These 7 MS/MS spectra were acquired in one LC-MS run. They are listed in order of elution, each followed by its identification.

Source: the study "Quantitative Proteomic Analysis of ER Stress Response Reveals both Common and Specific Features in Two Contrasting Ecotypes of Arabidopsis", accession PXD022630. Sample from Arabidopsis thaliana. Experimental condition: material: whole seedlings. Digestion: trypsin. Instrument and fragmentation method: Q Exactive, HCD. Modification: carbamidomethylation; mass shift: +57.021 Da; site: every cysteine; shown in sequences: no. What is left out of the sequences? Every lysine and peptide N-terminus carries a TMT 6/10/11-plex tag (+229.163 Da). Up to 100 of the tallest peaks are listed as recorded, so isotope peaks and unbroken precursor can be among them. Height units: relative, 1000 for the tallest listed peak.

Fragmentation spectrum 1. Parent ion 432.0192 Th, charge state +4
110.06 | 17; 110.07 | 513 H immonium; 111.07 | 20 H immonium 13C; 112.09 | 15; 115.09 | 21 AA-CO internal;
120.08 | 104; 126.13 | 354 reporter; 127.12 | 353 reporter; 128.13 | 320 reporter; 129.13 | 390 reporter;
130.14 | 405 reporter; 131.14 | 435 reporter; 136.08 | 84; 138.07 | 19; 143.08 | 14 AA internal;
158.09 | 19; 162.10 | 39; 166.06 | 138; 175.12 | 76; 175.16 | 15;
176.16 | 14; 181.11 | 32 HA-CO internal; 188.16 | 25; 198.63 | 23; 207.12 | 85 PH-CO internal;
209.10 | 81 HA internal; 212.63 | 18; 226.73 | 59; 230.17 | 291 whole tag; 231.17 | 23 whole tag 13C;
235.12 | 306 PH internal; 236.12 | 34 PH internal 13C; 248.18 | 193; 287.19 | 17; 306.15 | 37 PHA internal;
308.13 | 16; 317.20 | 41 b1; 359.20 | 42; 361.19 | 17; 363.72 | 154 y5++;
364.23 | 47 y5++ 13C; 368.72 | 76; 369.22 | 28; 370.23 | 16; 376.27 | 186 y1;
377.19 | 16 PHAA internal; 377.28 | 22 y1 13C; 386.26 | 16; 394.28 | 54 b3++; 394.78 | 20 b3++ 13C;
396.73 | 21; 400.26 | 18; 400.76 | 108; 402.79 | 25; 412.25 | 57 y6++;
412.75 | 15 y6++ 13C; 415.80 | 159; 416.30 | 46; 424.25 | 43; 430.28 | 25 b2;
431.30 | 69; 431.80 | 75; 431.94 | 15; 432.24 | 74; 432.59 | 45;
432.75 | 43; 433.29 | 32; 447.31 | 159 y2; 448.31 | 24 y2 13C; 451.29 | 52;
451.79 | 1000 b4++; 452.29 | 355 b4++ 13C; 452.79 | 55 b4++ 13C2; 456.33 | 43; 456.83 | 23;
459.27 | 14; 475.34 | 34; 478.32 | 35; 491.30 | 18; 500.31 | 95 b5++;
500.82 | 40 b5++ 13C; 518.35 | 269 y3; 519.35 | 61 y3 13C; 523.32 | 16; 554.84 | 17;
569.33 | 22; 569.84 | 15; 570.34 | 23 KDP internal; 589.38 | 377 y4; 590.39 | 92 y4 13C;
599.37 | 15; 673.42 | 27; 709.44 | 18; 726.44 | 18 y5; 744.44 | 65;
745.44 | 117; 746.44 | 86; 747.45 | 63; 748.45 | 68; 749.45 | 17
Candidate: SIKDPHAAAK (prob. 99%)
Chemical formula: C69[13C]12H136N17[15N]3O20
Precursor error: -4.4 ppm
Cleavages seen: 9 of 9
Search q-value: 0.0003
Organism: Arabidopsis thaliana
Residues the ladder does not order: none

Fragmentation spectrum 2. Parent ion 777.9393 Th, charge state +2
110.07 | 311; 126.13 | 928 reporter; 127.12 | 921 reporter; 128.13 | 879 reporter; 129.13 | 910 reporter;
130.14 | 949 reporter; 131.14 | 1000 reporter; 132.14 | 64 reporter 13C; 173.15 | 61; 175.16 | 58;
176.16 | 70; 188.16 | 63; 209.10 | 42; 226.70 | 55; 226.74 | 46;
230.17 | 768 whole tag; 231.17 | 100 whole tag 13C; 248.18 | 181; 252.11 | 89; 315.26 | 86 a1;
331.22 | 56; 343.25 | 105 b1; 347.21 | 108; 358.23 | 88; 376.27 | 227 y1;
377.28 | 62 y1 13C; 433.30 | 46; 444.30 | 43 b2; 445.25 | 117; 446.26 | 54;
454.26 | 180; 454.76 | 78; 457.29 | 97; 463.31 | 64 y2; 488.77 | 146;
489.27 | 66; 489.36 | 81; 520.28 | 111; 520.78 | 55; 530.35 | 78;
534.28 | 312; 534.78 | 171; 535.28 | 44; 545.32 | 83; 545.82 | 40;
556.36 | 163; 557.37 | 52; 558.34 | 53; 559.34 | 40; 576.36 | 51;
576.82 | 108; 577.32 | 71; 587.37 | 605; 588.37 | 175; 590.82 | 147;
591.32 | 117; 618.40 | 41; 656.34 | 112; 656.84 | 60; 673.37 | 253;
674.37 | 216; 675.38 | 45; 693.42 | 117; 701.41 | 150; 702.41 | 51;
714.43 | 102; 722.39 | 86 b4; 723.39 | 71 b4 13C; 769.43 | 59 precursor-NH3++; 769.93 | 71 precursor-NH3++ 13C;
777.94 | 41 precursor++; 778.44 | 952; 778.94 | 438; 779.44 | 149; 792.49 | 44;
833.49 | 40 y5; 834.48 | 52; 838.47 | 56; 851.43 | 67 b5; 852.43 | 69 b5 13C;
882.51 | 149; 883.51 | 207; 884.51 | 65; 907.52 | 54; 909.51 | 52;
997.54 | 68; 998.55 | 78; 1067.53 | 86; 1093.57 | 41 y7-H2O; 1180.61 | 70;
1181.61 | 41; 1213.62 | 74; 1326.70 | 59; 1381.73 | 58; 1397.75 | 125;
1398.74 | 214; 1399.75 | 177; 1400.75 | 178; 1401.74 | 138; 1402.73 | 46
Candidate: LTYDEIQSK (prob. 90%)
Chemical formula: C64[13C]8H117N13[15N]2O22
Precursor error: -4.3 ppm
Cleavages seen: 6 of 8
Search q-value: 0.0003
Residues the ladder does not order: Y3-D4, I6-Q7

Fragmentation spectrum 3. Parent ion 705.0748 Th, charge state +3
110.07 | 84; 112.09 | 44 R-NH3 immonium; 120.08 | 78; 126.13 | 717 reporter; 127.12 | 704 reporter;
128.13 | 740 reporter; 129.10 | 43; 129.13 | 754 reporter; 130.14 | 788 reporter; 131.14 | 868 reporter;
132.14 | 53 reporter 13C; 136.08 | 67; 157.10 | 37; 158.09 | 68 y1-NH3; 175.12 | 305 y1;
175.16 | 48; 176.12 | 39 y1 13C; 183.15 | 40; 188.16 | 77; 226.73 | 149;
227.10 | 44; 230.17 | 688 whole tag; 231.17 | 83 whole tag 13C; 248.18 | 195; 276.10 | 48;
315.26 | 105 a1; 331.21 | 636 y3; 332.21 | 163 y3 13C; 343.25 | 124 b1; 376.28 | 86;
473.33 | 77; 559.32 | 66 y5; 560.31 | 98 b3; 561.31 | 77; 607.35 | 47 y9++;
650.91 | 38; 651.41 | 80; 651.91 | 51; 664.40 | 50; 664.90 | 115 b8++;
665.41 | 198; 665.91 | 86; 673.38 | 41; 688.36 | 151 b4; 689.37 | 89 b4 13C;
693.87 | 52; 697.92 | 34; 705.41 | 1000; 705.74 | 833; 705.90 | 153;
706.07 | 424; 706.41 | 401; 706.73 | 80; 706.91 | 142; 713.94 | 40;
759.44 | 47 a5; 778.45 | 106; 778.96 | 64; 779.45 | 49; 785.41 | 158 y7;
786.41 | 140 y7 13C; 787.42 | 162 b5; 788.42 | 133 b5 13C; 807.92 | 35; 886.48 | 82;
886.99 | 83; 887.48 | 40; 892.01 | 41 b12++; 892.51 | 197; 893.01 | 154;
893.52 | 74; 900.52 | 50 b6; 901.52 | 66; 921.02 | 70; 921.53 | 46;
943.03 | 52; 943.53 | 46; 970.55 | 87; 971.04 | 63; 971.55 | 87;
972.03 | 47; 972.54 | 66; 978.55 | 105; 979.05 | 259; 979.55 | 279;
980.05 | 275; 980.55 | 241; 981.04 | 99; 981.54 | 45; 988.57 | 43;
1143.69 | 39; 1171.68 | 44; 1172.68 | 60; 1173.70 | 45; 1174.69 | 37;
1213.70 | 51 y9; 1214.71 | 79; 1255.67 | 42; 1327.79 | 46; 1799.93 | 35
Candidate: LGCQVIAKPELDGVR (prob. 99%)
Chemical formula: C87[13C]8H163N23[15N]2O26S
Precursor error: -5.0 ppm
Cleavages seen: 9 of 14
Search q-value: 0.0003
Residues the ladder does not order: G2-C3, A7-K8, P9-E10, L11-D12, G13-V14

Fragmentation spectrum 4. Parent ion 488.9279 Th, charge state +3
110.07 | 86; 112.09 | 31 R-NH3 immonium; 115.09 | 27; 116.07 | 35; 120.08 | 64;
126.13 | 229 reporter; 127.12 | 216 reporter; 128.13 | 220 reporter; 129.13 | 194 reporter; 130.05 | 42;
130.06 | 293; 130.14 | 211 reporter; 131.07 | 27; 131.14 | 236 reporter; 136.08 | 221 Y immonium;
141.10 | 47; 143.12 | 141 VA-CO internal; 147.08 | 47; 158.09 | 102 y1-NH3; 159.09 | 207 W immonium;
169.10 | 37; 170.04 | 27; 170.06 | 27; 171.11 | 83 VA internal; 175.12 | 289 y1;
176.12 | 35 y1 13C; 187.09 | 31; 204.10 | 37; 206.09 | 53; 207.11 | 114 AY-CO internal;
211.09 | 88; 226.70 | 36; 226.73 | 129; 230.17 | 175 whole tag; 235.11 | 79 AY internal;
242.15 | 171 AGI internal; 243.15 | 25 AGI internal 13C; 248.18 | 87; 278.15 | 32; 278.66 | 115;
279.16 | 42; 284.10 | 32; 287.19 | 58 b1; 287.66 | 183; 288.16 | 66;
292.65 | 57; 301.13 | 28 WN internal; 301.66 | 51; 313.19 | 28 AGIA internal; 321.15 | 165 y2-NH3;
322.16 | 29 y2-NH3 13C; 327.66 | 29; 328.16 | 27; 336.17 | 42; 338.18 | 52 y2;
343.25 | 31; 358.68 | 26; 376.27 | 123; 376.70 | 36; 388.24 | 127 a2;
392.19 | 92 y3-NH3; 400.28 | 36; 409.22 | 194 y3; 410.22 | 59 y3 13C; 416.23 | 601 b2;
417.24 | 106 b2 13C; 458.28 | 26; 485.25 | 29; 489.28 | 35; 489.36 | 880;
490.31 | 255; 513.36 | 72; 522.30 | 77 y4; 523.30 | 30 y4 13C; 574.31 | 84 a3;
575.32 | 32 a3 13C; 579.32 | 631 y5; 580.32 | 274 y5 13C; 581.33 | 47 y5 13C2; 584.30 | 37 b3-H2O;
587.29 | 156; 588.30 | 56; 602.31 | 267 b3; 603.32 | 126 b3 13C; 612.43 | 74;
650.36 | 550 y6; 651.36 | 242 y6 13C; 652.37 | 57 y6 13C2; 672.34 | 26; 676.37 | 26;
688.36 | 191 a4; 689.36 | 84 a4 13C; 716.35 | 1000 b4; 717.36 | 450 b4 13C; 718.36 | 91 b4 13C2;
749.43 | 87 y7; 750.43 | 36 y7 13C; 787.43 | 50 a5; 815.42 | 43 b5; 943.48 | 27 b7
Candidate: GEWNVAGIAYR (prob. 99%)
Chemical formula: C64[13C]4H102N17[15N]O18
Precursor error: -7.2 ppm
Cleavages seen: 10 of 10
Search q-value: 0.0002
Residues the ladder does not order: none

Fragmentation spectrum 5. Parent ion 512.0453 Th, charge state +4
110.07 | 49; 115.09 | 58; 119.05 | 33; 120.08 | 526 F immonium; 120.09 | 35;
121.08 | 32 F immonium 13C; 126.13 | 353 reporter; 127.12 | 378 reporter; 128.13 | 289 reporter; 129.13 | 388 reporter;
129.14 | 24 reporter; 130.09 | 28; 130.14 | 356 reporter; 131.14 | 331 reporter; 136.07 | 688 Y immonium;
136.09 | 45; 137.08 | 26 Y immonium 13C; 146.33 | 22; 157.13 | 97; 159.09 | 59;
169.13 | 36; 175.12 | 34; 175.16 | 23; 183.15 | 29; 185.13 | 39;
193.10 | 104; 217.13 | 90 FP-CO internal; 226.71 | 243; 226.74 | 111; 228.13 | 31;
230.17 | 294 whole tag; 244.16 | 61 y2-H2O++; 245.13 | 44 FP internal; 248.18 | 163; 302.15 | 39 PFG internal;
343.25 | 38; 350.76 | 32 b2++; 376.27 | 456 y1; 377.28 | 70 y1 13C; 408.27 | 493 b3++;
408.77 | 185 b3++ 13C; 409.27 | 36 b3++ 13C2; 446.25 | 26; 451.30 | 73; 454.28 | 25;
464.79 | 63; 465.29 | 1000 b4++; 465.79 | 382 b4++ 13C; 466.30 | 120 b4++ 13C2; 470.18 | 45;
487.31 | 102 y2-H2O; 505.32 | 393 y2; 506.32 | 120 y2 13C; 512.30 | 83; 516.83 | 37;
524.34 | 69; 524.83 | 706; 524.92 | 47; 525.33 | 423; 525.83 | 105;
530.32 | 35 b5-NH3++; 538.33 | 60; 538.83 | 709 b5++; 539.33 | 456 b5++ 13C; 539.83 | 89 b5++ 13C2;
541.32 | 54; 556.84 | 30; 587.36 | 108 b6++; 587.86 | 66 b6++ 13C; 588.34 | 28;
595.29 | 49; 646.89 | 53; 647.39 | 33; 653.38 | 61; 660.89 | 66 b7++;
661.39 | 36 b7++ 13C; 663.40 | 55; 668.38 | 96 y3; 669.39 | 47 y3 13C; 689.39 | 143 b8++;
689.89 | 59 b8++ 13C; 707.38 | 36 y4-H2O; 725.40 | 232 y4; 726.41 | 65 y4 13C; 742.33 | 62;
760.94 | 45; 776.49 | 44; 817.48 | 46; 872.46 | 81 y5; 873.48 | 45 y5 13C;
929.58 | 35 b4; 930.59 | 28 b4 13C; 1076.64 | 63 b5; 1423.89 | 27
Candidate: KLDNFPFGYEK (prob. 99%)
Chemical formula: C89[13C]12H152N17[15N]3O24
Precursor error: -4.0 ppm
Cleavages seen: 9 of 10
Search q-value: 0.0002
Residues the ladder does not order: K1-L2

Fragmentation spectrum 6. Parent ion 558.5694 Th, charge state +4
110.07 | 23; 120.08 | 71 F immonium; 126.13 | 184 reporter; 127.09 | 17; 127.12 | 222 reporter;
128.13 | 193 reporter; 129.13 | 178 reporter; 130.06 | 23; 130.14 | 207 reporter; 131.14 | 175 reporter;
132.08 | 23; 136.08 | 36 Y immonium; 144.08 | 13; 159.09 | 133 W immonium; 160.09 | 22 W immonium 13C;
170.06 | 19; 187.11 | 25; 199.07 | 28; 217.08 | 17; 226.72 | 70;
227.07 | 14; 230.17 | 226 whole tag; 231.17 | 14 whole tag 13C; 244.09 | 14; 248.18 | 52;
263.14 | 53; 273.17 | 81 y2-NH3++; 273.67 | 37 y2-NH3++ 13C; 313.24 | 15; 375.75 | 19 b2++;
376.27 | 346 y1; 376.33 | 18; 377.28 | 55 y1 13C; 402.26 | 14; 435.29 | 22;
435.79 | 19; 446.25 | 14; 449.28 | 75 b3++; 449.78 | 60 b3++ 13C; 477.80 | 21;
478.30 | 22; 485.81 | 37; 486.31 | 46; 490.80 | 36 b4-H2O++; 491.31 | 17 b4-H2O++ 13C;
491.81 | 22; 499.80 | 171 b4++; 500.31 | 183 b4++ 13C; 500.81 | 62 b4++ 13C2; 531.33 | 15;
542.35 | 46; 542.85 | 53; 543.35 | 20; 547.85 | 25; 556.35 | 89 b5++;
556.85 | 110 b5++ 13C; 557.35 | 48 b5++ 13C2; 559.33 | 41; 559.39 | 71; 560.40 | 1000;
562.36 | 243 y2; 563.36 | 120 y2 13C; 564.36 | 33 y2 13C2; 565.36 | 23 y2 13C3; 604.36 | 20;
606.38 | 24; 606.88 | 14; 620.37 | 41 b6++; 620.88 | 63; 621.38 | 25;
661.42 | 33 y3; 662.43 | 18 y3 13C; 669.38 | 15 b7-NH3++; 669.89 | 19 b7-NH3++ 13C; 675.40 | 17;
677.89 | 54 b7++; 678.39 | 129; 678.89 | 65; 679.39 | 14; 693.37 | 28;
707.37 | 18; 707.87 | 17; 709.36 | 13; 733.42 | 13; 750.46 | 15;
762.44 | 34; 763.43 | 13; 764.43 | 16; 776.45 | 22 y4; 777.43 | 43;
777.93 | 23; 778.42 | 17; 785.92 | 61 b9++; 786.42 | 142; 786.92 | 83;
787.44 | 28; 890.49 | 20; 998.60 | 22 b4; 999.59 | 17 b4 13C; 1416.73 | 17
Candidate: KYFTIQDTDVWK (prob. 99%)
Chemical formula: C97[13C]12H166N19[15N]3O27
Precursor error: -5.4 ppm
Cleavages seen: 10 of 11
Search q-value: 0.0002
Organism: Arabidopsis thaliana
Residues the ladder does not order: K1-Y2

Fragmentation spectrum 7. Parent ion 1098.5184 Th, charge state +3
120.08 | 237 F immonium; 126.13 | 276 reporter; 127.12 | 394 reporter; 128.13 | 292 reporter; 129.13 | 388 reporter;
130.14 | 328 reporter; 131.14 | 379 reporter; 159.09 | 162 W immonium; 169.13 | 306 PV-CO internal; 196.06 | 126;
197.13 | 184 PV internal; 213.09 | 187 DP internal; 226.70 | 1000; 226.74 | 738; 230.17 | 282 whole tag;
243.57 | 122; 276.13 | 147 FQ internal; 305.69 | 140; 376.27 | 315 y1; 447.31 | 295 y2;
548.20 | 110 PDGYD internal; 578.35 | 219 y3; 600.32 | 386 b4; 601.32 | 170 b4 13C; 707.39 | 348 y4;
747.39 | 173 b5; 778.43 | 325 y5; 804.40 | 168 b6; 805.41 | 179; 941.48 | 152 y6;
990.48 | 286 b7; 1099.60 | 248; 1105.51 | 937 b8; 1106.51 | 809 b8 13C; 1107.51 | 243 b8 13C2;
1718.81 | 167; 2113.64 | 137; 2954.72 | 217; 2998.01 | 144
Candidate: GPTDFGWDPVFQPDGYDQTYAEMAK (prob. 90%)
Chemical formula: C145[13C]8H215N31[15N]2O46S
Precursor error: -2.9 ppm
Cleavages seen: 11 of 24
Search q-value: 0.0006
Residues the ladder does not order: G1-D4, P9-T19